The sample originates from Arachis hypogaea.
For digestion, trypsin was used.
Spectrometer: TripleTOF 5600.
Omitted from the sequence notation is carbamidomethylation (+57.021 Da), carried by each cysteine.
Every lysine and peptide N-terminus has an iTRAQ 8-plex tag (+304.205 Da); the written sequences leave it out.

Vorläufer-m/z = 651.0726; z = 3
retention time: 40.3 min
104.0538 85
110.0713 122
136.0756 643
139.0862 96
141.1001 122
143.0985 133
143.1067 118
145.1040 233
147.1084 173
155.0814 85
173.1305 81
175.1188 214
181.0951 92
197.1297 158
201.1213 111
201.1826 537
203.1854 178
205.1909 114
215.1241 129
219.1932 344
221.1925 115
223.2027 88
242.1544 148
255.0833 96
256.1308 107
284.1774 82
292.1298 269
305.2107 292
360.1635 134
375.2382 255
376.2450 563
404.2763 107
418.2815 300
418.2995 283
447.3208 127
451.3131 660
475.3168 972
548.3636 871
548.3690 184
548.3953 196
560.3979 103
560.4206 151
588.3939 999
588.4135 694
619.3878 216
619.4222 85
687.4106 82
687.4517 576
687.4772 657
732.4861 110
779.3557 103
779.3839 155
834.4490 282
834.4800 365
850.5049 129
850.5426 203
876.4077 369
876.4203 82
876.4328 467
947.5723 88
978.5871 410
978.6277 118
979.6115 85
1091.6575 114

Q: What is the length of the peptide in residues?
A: Its length is 12 residues.

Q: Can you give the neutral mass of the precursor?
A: Neutral mass: 1950.196 Da; formula: (m/z − 1.00728) × 3.

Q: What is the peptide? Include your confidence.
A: IGLVYQIQIAPK
Estimated probability: 0.99

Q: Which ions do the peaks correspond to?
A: 136.0756: immonium Y, 305.2107: intact tag, 418.2995: b1, 447.3208: a2, 451.3131: y1, 475.3168: b2, 548.3690: y2, 560.3979: a3, 588.3939: b3, 687.4772: b4, 732.4861: y4, 850.5426: b5, 978.5871: b6, 1091.6575: b7

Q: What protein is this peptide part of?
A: SCP2 domain-containing protein (Ahy_B06g086022, A0A444YWH7), residues 33 to 44.

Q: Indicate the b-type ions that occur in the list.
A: b1, b2, b3, b4, b5, b6 and b7.

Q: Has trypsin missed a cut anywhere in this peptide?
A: Zero missed sites.

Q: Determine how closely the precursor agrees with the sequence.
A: The error is -8.6 ppm, given a calculated m/z of 651.0782.